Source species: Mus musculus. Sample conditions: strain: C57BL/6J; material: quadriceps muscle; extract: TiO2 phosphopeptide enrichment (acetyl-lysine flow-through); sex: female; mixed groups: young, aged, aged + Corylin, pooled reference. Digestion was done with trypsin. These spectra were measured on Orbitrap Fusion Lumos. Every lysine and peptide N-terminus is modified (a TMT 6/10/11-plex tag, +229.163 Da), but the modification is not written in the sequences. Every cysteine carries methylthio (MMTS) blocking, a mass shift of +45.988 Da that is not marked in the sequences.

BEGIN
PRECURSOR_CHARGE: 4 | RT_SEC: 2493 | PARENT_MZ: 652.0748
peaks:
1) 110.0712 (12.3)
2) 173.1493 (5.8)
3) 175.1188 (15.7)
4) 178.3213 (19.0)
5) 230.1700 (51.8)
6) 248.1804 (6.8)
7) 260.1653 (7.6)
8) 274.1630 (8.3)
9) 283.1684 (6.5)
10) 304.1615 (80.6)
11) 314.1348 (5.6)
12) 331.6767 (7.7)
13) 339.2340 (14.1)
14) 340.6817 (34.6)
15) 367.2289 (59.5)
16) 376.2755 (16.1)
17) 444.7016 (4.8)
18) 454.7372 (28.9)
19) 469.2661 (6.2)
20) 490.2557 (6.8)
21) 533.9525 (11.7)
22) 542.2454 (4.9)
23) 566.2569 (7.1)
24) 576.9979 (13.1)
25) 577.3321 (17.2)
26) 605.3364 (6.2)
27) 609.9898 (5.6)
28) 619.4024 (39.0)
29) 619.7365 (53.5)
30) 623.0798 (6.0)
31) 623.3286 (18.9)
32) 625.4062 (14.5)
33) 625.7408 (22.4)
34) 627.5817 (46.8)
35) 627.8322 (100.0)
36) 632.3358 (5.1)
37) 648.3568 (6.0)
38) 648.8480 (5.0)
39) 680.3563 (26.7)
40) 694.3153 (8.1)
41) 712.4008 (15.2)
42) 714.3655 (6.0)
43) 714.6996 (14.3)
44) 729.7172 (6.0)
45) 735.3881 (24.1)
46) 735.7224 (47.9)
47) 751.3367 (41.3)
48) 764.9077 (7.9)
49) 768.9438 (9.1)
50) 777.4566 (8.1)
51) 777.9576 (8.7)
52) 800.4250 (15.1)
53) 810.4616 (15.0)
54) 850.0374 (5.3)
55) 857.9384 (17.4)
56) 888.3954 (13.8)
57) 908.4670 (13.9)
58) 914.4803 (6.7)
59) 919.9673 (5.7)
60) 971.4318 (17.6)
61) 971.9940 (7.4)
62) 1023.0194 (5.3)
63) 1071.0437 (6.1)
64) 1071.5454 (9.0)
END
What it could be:
1. HPTDLDASKIT[Phospho]HGQFDER, 99%
PTMs: phosphorylation on T11; Molecular formula: C104[13C]8H176N29[15N]2O38P; Calculated monoisotopic mass: 2604.2739 Da; Mass error: -1.5 ppm; Share of listed intensity explained: 64%; Cleavages seen: 13 of 17; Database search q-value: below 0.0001; Source protein: Creatine kinase S-type, mitochondrial (Ckmt2, Q6P8J7); Protein positions: 141-158; Protein's organism: Mus musculus; Order taken from the database: P2-T3, L5-D6, S8-K9, F15-D16
Explained peaks:
mz,ion
627.83,precursor-H3PO4 4+ 13C
304.16,y2
367.23,b1
230.17,cleaved tag
627.58,precursor-H3PO4 4+
751.34,y6
340.68,b4 2+
454.74,b6 2+
680.36,b4
971.43,y8-H3PO4
857.94,y13-H3PO4 2+
175.12,y1
712.40,b9 2+
800.43,y12-H3PO4 2+
810.46,b11-H3PO4 2+
339.23,a1
908.47,b6
888.40,y7
110.07,imm. H
768.94,b10 2+
1071.55,y17-H3PO4 2+ 13C
274.16,b3-H2O 2+
694.32,y5
764.91,y11-H3PO4 2+
331.68,b4-H2O 2+
971.99,y15-H3PO4 2+
566.26,y4
490.26,b7 2+
914.48,y14-H3PO4 2+
283.17,b3 2+
1071.04,y17-H3PO4 2+
314.13,internal-PTD
542.25,internal-PTDLD
444.70,y7 2+